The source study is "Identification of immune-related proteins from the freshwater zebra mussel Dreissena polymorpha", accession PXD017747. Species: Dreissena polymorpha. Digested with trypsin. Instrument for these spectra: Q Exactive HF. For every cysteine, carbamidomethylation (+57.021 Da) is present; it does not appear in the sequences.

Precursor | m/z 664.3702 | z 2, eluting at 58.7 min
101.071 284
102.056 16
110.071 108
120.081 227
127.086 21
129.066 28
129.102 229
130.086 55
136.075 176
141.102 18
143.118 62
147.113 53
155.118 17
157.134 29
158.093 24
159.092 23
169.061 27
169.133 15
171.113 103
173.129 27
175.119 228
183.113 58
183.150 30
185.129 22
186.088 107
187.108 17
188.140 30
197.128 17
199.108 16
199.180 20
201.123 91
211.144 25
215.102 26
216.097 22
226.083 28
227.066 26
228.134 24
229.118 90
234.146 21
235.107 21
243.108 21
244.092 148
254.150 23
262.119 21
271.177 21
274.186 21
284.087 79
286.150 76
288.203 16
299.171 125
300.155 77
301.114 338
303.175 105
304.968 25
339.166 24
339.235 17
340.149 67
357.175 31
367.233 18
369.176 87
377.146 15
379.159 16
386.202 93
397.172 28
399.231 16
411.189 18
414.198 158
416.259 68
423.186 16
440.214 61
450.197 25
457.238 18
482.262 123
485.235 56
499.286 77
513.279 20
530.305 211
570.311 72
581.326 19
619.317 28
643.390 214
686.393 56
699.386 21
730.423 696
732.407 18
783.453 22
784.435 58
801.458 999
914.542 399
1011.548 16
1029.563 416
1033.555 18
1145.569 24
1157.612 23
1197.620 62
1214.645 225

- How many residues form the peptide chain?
  12 amino acid residues.

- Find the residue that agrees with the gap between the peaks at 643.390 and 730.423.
  For a gap of 87.033, the match is serine (S), with residue mass 87.032.

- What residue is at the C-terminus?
  R = arginine.

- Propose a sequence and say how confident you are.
  IGQDLASLNIQR
Match probability: 0.99

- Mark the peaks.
  * 801.458 = y7
* 730.423 = y6
* 1029.563 = y9
* 914.542 = y8
* 301.114 = int GQD
* 101.071 = imm(Q)
* 175.119 = y1
* 1214.645 = y11
* 643.390 = y5
* 530.305 = y4
* 414.198 = b4
* 244.092 = int QD
* 299.171 = b3
* 186.088 = int GQ
* 303.175 = y2
* 171.113 = b2
* 386.202 = a4
* 201.123 = int SL
* 229.118 = int DL
* 300.155 = int DLA
* 286.150 = y2-NH3
* 570.311 = y10-H2O++
* 416.259 = y3
* 1197.620 = y11-NH3
* 143.118 = a2
* 183.113 = int SL-H2O
* 784.435 = y7-NH3
* 357.175 = int QDL
* 157.134 = int LA-CO
* 397.172 = b4-NH3
* 173.129 = int SL-CO
* 158.093 = y1-NH3
* 228.134 = int LN
* 783.453 = y7-H2O
* 185.129 = int LA
* 216.097 = int QD-CO
* 271.177 = a3
* 513.279 = y4-NH3
* 1011.548 = y9-H2O
* 399.231 = y3-NH3

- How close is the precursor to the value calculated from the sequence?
  Computed m/z 664.3701, giving +0.2 ppm error.

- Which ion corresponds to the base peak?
  It is y7 at m/z 801.458: the last 7 residues (ASLNIQR), charge 1+.